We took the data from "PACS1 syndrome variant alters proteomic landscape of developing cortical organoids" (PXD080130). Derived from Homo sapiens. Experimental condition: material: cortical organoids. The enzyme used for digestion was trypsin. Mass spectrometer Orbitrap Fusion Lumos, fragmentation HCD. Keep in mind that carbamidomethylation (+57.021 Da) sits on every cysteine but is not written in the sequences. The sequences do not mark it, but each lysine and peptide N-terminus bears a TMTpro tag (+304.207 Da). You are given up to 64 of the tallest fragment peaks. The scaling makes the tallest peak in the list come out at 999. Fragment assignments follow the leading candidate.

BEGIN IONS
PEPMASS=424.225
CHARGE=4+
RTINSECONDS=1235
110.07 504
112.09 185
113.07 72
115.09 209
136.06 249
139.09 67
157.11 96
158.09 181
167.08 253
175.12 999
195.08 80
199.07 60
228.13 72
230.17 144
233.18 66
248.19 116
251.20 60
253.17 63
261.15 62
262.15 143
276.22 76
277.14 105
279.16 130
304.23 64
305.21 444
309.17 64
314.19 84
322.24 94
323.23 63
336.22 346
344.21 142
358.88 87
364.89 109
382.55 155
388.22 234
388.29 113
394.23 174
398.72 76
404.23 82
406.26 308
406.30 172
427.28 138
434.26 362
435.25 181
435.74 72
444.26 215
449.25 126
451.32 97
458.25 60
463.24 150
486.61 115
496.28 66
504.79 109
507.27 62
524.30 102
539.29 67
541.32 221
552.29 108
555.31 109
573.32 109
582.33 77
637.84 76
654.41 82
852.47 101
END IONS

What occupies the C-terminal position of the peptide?
Arginine (R).

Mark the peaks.
ion	m/z
imm(H)	110.07
imm(R-NH3)	112.09
y1-H2O	157.11
y1-NH3	158.09
y1	175.12
intact tag	305.21
y2-NH3	314.19
y5++	336.22
b4-H3PO4++	398.72
a1	406.26
y3-NH3	427.28
b1	434.26
y7-H3PO4++	435.25
b5-H3PO4++	463.24
b9+++	507.27
y4-NH3	541.32
y5-NH3	654.41

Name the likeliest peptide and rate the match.
EHRS(ph)ELNLRR, secure

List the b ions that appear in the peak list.
b1 and b9.